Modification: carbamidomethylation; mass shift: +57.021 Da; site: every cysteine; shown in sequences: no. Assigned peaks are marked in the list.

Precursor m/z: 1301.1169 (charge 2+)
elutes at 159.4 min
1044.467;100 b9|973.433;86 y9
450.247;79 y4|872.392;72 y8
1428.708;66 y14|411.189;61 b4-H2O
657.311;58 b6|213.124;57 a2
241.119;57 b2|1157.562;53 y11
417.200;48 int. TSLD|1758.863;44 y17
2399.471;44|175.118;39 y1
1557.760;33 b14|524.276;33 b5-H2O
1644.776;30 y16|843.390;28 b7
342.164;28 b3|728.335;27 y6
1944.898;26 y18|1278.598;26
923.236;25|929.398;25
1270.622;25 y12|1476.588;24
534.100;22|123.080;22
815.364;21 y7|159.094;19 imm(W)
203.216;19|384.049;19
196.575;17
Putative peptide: [Delta:H(2)C(2)]-DVTSLDWNSEGTLLATGSYDGFAR
Probability: 90%
Competing matches: none
Monoisotopic mass: 2600.2031 Da
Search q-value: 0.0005
Protein: F-box-like/WD repeat-containing protein TBL1XR1 (Tbl1xr1, Q8BHJ5)
Protein's organism: Mus musculus
Neutral mass: 2600.219 Da
Stretches of unproven order: D1-V2, S4-D6, G11-T12, Y19-D20, G21-A23

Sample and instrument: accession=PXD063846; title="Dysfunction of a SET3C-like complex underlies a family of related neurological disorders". Organism(s): Mus musculus. Sample conditions: strain: Flp-In T-REx 293; material: cells; genotype: TBLR1 knockout; treatment: bait: wild-type TBLR1-mCherry. The protease here was trypsin. Which fragmentation method? HCD.